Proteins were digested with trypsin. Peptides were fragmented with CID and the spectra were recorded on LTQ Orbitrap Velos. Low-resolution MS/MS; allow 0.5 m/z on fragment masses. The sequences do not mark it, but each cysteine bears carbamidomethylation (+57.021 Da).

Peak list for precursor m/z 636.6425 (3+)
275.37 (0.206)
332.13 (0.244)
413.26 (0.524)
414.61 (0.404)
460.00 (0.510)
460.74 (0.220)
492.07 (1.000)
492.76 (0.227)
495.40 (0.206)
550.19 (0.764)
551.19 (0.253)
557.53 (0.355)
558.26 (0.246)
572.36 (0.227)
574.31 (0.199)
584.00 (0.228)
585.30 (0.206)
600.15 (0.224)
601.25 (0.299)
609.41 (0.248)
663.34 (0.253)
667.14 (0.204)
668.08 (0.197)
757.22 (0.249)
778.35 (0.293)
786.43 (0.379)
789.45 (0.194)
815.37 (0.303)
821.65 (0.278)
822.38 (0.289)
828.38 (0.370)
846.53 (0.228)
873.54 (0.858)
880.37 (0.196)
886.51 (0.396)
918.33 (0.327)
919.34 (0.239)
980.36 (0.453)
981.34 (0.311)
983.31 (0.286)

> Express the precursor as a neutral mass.
1906.906 Da, obtained as 3 × (m/z − 1.00728).

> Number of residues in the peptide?
Residues: 15.

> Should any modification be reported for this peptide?
Yes. The peptide carries the following: a heavy SILAC label on K1 and a heavy SILAC label on R15.

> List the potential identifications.
K(+8)EYEQELSDDLHVER(+10)
Conf.: 0.99

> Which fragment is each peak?
y5^2 332.13
y3 413.26
y4 550.19
y4 isotope 551.19
b4 558.26
y5 663.34
y6 778.35
b6 815.37
y13^2 822.38
y14^2 886.51
y8 980.36
y8 isotope 981.34